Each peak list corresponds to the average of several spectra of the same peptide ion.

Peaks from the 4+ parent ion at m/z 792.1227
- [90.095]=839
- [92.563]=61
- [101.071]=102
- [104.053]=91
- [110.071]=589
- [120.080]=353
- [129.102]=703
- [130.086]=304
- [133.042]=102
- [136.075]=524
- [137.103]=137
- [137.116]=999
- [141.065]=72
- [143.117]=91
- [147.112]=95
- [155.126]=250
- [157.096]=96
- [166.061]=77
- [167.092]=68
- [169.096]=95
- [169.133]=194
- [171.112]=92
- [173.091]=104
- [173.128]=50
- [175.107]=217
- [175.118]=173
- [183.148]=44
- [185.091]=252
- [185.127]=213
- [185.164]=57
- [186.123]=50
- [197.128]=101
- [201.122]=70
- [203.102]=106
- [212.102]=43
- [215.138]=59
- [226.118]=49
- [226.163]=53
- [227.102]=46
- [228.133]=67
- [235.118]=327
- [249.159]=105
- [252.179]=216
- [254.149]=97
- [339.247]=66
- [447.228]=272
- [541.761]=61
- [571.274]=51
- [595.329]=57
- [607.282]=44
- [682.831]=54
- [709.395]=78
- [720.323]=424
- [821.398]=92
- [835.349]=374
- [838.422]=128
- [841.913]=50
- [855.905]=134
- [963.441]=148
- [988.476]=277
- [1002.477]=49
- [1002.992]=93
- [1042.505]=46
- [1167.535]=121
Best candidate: TTESQIHREMASALSC[Carbamidomethyl]PVGFKN[Deamidated]GTDGNTR, 90%
Mods: carbamidomethylation on C16 and deamidation on N22
Formula: C129H209N41O48S2
Calculated mass: 3164.4615 Da
Explained intensity: 32%
Protein: Phospho-2-dehydro-3-deoxyheptonate aldolase, Trp-sensitive (aroH, P00887)
Protein's organism: Escherichia coli
Residues the ladder does not order: E3-E9, A11-V18, G19-F20, G23-D25, G26-T28
Peak labels: [(101.071, "immonium Q"), (104.053, "immonium M"), (110.071, "immonium H"), (120.080, "immonium F"), (133.042, "immonium C(cam)"), (175.107, "a2"), (175.118, "y1"), (185.091, "b2-H2O"), (203.102, "b2"), (254.149, "PVG internal"), (447.228, "y4"), (541.761, "b9(2+)"), (607.282, "b10(2+)"), (720.323, "y7"), (835.349, "y8"), (963.441, "y9"), (1167.535, "y11")]

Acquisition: The sample under study is from Escherichia coli. Dissociation method: HCD.